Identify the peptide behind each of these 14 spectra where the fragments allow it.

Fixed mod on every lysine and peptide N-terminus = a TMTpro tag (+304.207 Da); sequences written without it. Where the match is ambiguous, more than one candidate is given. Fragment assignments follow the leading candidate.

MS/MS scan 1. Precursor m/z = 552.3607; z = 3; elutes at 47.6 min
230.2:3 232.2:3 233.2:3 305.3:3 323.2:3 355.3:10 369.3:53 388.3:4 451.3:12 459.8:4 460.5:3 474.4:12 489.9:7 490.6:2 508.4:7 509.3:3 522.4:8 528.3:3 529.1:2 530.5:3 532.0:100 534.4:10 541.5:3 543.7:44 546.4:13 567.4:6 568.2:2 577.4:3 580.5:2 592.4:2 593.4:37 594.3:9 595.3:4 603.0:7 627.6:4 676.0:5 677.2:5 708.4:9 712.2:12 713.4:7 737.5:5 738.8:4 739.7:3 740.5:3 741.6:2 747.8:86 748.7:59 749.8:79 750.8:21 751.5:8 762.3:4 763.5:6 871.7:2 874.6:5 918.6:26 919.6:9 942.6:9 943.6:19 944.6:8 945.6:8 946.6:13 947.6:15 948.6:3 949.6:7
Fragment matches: [(369.3, "b1++"), (451.3, "y1"), (459.8, "y6++"), (474.4, "b3++"), (522.4, "y2"), (532.0, "b4++"), (546.4, "precursor-H2O+++"), (567.4, "b5++"), (593.4, "y3"), (594.3, "y3 M+1"), (603.0, "b6++"), (708.4, "y4"), (737.5, "b1"), (918.6, "y6"), (919.6, "y6 M+1"), (947.6, "b3"), (948.6, "b3 M+1")]
Proposed peptide: KPIDAAK
Chance of being right: 75%

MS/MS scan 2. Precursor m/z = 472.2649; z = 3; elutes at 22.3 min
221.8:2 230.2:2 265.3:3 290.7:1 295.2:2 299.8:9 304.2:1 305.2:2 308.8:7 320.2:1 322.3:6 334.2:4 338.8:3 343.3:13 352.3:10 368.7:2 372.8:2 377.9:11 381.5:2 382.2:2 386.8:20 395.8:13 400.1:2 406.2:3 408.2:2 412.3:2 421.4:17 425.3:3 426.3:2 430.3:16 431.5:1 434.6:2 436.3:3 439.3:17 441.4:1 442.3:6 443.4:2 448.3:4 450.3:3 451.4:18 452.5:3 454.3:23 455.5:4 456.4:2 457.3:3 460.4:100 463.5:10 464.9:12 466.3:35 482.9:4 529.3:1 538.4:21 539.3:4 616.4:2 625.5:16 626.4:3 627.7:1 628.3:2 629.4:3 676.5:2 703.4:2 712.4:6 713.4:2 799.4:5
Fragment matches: [(265.3, "b2++"), (308.8, "b3++"), (343.3, "b4-H2O++"), (352.3, "b4++"), (386.8, "b5-H2O++"), (395.8, "b5++"), (430.3, "b6-H2O++"), (439.3, "b6++"), (442.3, "b1"), (443.4, "b1 M+1"), (451.4, "y1"), (452.5, "y1 M+1"), (466.3, "precursor-H2O+++"), (482.9, "b7++"), (538.4, "y2"), (539.3, "y2 M+1"), (616.4, "b3"), (625.5, "y3"), (626.4, "y3 M+1"), (703.4, "b4"), (712.4, "y4"), (713.4, "y4 M+1"), (799.4, "y5")]
Proposed peptide: HSSSSSSK
Chance of being right: 90%
Mods: only the fixed ones; Formula: C46[13C]14H101N13[15N]4O21; Theoretical neutral mass: 1413.7709 Da; Bond coverage: 7 of 7; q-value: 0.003

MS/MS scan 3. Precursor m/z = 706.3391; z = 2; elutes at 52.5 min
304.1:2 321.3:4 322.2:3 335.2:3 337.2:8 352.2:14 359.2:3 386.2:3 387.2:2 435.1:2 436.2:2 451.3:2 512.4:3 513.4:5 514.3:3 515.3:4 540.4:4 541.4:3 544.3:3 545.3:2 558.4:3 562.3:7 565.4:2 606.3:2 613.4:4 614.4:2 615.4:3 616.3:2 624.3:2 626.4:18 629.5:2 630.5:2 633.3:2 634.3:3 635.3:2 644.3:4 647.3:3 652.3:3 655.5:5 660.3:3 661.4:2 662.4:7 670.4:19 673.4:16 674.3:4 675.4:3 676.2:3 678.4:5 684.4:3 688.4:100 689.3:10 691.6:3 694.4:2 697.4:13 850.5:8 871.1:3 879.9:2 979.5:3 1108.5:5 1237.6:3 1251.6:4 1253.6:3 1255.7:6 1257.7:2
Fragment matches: [(304.1, "y2"), (436.2, "b1"), (544.3, "y4-H2O"), (562.3, "y4"), (565.4, "b2"), (678.4, "b3"), (697.4, "precursor-H2O++"), (850.5, "b5"), (979.5, "b6"), (1108.5, "b7"), (1237.6, "b8")]
Proposed peptide: MELGDEEER
Chance of being right: 90%
Mods: only the fixed ones; Formula: C51[13C]7H95N13[15N]2O23S; Theoretical neutral mass: 1410.6621 Da; Bond coverage: 7 of 8; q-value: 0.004; Source protein: Dystroglycan 1 (Dg, A0A0C4DHF6)

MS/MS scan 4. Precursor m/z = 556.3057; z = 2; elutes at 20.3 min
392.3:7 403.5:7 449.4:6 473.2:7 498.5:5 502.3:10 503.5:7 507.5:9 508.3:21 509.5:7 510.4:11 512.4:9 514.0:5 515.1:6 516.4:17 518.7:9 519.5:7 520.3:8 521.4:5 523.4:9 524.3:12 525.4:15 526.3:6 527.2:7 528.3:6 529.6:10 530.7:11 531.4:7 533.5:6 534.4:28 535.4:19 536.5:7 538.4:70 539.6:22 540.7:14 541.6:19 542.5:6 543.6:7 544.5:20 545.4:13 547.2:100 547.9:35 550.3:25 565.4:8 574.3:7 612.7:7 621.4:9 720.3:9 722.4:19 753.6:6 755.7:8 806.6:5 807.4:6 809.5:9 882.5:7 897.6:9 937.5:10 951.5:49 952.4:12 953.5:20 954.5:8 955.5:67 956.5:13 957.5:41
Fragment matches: [(392.3, "b1"), (449.4, "b2"), (473.2, "y4-H2O"), (547.2, "precursor-H2O++"), (550.3, "b3"), (621.4, "b4"), (720.3, "y7"), (722.4, "b5"), (809.5, "b6"), (937.5, "b7")]
Proposed peptide: SGTATSQR
Chance of being right: 85%
Mods: only the fixed ones; Formula: C38[13C]7H79N13[15N]2O17; Theoretical neutral mass: 1110.5954 Da; Bond coverage: 7 of 7; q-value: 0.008

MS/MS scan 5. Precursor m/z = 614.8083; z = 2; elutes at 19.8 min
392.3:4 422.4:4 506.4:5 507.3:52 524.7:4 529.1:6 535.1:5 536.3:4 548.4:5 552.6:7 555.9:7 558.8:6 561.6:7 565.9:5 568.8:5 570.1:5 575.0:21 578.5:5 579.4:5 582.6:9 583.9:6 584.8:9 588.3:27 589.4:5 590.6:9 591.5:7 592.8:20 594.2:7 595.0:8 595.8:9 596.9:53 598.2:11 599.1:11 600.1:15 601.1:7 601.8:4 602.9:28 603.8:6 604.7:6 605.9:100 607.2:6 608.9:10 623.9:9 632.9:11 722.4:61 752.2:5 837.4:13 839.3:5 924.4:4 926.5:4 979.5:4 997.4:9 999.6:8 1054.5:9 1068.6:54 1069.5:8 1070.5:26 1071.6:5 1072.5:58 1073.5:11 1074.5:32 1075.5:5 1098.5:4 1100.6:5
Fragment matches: [(392.3, "b1"), (507.3, "b2"), (605.9, "precursor-H2O++"), (722.4, "y8"), (837.4, "y9"), (839.3, "b6"), (926.5, "b7"), (979.5, "b8-H2O"), (997.4, "b8"), (1054.5, "b9")]
Proposed peptide: SDSTGSSAGR
Chance of being right: 95%
Mods: only the fixed ones; Formula: C41[13C]7H82N14[15N]2O21; Theoretical neutral mass: 1227.6016 Da; Bond coverage: 6 of 9; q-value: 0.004; Source protein: Sodium leak channel NALCN (na, A8JUW5)

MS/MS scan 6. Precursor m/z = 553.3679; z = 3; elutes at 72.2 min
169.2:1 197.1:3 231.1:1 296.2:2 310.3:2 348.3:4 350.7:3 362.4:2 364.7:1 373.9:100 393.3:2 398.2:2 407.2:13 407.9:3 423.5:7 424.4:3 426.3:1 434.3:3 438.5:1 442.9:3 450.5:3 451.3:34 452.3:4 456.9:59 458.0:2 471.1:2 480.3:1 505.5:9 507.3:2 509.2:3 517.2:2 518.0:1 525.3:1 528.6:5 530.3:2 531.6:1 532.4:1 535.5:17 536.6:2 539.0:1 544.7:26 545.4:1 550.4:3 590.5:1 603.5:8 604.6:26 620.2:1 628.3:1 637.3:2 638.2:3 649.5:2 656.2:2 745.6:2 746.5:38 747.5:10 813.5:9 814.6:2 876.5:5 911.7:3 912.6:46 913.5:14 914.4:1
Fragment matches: [(373.9, "y4++"), (407.2, "b5++"), (423.5, "y5++"), (434.3, "y1-NH3"), (451.3, "y1"), (452.3, "y1 M+1"), (456.9, "b6++"), (505.5, "b7++"), (528.6, "y7++"), (550.4, "y2"), (603.5, "b3"), (604.6, "b9++"), (746.5, "y4"), (747.5, "y4 M+1"), (813.5, "b5"), (814.6, "b5 M+1"), (912.6, "b6"), (913.5, "b6 M+1")]
Proposed peptide: QVAPIVPVVK
Chance of being right: 99%
Mods: only the fixed ones; Formula: C66[13C]14H138N14[15N]4O18; Theoretical neutral mass: 1657.0788 Da; Bond coverage: 6 of 9; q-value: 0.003; Source protein: MIP30038p (Dmel\CG13040, Q9VV32)

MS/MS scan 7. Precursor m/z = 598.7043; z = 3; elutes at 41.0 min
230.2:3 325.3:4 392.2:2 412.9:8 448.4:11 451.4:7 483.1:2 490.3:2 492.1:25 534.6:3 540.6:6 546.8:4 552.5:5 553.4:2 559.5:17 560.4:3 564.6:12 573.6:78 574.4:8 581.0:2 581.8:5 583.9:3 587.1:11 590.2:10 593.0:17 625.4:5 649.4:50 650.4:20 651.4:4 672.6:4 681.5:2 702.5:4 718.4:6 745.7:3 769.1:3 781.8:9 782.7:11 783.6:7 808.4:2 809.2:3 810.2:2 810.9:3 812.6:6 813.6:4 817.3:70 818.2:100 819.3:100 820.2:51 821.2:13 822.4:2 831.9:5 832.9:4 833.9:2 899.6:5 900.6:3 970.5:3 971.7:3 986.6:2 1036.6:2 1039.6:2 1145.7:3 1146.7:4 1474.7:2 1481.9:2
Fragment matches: [(325.3, "y3++"), (392.2, "b1"), (412.9, "b2++"), (448.4, "b3++"), (451.4, "y1"), (492.1, "b4++"), (552.5, "y2"), (553.4, "y2 M+1"), (564.6, "b5-H2O++"), (573.6, "b5++"), (593.0, "precursor-H2O+++"), (649.4, "y3"), (650.4, "y3 M+1"), (672.6, "b7++"), (812.6, "y4"), (813.6, "y4 M+1"), (899.6, "y5"), (900.6, "y5 M+1"), (970.5, "y6"), (1145.7, "b5")]
Proposed peptide: SKASYPTK
Chance of being right: 95%
Mods: only the fixed ones; Formula: C63[13C]21H139N13[15N]6O22; Theoretical neutral mass: 1793.0869 Da; Bond coverage: 7 of 7; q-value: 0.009; Source protein: Large ribosomal subunit protein eL6 (RpL6, Q9V9W3)

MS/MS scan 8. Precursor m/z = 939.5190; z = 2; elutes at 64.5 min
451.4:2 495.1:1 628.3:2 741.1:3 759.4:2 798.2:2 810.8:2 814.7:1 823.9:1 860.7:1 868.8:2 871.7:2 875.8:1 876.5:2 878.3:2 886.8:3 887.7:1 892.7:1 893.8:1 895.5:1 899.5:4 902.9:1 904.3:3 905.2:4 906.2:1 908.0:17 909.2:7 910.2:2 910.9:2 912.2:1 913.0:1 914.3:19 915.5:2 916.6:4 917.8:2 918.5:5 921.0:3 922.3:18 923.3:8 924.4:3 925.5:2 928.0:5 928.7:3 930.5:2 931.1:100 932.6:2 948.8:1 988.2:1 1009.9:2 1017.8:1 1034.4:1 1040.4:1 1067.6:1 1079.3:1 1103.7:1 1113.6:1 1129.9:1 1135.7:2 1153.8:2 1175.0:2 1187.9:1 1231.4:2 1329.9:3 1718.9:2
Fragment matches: nothing assigned
Proposed peptide: none found

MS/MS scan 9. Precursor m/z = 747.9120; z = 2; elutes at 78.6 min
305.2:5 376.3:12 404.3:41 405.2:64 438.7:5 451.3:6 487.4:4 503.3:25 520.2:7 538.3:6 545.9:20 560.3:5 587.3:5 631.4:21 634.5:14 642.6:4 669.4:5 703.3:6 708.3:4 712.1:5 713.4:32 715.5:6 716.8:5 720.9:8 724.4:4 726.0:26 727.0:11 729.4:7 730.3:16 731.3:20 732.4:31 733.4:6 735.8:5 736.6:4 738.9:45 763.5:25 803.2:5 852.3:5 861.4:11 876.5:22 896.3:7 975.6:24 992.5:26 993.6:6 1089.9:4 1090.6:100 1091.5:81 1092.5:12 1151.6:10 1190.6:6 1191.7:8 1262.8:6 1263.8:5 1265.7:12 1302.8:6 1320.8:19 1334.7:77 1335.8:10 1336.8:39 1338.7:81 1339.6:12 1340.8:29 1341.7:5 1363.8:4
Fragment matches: [(376.3, "a1"), (404.3, "b1"), (405.2, "y3"), (503.3, "b2"), (520.2, "y4"), (634.5, "b3"), (715.5, "y6-NH3"), (732.4, "y6"), (733.4, "y6 M+1"), (738.9, "precursor-H2O++"), (763.5, "b4"), (861.4, "y7"), (876.5, "b5"), (975.6, "b6"), (992.5, "y8"), (993.6, "y8 M+1"), (1090.6, "b7"), (1091.5, "y9"), (1092.5, "y9 M+1"), (1191.7, "b8"), (1302.8, "b9-H2O"), (1320.8, "b9")]
Proposed peptide: VVMELVDTER
Chance of being right: 99%
Mods: only the fixed ones; Formula: C58[13C]7H112N14[15N]2O21S; Theoretical neutral mass: 1493.8084 Da; Bond coverage: 9 of 9; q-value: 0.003; Source protein: Protein still life, isoform SIF type 1 (sif, P91621)

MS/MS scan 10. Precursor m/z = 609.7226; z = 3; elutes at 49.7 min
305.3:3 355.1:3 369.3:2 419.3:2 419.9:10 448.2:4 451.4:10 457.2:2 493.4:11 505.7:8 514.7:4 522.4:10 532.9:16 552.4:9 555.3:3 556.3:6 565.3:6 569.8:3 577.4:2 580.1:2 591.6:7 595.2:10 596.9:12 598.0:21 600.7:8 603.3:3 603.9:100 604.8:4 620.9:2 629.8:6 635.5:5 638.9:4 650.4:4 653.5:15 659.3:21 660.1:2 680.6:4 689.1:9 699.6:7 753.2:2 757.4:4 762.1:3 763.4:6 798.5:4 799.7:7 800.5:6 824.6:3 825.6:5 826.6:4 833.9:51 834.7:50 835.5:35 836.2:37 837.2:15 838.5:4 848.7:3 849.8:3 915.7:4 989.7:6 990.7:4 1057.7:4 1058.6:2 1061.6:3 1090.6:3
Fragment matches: [(419.9, "b2++"), (451.4, "y1"), (522.4, "y2"), (532.9, "b4++"), (596.9, "b5++"), (603.9, "precursor-H2O+++"), (635.5, "y3"), (653.5, "b6++"), (689.1, "b7++"), (763.4, "y4"), (989.7, "y6"), (990.7, "y6 M+1"), (1090.6, "y7")]
Proposed peptide: KTPEQLAK
Chance of being right: 85%
Mods: only the fixed ones; Formula: C64[13C]21H146N14[15N]6O22; Theoretical neutral mass: 1826.1447 Da; Bond coverage: 6 of 7; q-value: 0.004; Source protein: RNA helicase (Rs1, Q7JQN4)

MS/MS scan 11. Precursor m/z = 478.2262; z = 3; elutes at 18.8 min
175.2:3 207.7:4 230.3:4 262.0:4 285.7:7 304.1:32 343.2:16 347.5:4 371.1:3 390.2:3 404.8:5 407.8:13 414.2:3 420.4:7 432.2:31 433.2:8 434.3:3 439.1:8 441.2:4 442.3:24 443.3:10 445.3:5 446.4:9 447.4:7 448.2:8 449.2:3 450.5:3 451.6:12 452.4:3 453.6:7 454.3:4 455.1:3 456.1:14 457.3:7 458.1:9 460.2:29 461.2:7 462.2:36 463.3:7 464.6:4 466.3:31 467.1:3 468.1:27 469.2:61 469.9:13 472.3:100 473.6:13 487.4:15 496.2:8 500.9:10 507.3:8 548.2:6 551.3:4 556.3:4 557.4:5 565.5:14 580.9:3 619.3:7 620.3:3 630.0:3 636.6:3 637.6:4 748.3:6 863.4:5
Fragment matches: [(175.2, "y1"), (304.1, "y2"), (343.2, "b3++"), (407.8, "b4++"), (432.2, "y7++"), (442.3, "b1"), (472.3, "precursor-H2O+++"), (487.4, "y8-H2O++"), (496.2, "y8++"), (500.9, "b6++"), (548.2, "y4"), (565.5, "b7++"), (619.3, "y5"), (620.3, "y5 M+1"), (748.3, "y6"), (863.4, "y7")]
Proposed peptide: HQDEADEER
Chance of being right: 98%
Mods: only the fixed ones; Formula: C51[13C]7H90N16[15N]2O24; Theoretical neutral mass: 1431.6551 Da; Bond coverage: 8 of 8; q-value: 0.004; Source protein: Dikar, isoform F (dikar, M9PEI6)

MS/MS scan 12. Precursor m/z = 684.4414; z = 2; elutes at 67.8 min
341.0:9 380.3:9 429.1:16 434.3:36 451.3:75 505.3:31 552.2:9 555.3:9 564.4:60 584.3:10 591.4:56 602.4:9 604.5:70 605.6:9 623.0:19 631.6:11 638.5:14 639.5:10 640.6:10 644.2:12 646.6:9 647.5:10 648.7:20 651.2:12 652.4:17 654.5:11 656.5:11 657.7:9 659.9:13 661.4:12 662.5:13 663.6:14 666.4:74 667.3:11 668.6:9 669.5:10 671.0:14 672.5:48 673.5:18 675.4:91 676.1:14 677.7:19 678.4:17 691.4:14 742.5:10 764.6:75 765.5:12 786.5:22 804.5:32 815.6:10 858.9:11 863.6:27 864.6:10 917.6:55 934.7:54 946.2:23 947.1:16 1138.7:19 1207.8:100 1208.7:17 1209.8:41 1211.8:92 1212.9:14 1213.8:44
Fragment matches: [(434.3, "b1"), (451.3, "y1"), (505.3, "b2"), (564.4, "y2"), (604.5, "b3"), (605.6, "b3 M+1"), (675.4, "precursor-H2O++"), (691.4, "b4"), (764.6, "y4"), (765.5, "y4 M+1"), (786.5, "b5-H2O"), (804.5, "b5"), (863.6, "y5"), (864.6, "y5 M+1"), (917.6, "b6"), (934.7, "y6")]
Proposed peptide: EAVSILK
Chance of being right: 90%
Mods: only the fixed ones; Formula: C50[13C]14H112N10[15N]4O17; Theoretical neutral mass: 1366.8681 Da; Bond coverage: 6 of 6; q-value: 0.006

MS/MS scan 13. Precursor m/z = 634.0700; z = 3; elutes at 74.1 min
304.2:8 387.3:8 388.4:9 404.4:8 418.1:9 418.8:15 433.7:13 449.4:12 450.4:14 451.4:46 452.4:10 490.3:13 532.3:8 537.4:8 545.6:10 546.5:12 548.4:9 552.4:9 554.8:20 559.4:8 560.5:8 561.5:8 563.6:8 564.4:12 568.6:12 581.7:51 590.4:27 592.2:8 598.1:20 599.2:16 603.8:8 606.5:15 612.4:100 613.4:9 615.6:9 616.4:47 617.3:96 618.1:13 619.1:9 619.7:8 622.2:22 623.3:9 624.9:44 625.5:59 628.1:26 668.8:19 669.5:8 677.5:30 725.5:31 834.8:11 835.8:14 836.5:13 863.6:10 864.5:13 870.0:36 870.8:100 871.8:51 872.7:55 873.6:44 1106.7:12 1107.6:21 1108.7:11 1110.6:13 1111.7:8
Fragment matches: [(433.7, "b2++"), (451.4, "y1"), (452.4, "y1 M+1"), (490.3, "b3++"), (554.8, "b4++"), (564.4, "y2"), (612.4, "b5++"), (668.8, "b6++"), (677.5, "y3"), (725.5, "b7++")]
Proposed peptide: KEIEDLLK
Chance of being right: 90%
Mods: only the fixed ones; Formula: C68[13C]21H153N13[15N]6O24; Theoretical neutral mass: 1899.1862 Da; Bond coverage: 6 of 7; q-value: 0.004; Source protein: Kismet, isoform C (kis, B7Z002)

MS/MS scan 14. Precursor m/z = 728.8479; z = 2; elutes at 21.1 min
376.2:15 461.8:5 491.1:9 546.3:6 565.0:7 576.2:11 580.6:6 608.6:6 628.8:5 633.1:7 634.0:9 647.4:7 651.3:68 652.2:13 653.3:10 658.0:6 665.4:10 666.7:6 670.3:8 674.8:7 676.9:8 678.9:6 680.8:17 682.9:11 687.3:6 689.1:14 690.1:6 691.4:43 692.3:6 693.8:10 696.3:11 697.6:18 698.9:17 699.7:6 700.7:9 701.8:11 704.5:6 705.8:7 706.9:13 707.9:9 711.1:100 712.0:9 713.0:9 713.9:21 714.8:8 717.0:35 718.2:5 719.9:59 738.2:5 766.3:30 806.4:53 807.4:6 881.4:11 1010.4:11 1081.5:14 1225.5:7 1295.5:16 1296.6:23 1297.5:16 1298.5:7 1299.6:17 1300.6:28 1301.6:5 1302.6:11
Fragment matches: [(376.2, "b1"), (546.3, "y5-H2O"), (576.2, "b3"), (651.3, "y6"), (652.2, "y6 M+1"), (691.4, "b4"), (692.3, "b4 M+1"), (719.9, "precursor-H2O++"), (766.3, "y7"), (806.4, "b5"), (807.4, "b5 M+1"), (881.4, "y8"), (1010.4, "y9"), (1081.5, "y10")]
Proposed peptide: AAEDDSSQSSR
Chance of being right: 70%

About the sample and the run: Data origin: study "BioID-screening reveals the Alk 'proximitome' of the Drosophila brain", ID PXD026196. The sample material stems from Drosophila melanogaster. Sample details: material: larval brain; extract: streptavidin pull-down of biotinylated proteins. Protease used: trypsin. Instrument: Orbitrap Fusion Lumos (fragmentation by CID). MS2 resolution: low (0.5 m/z tolerance).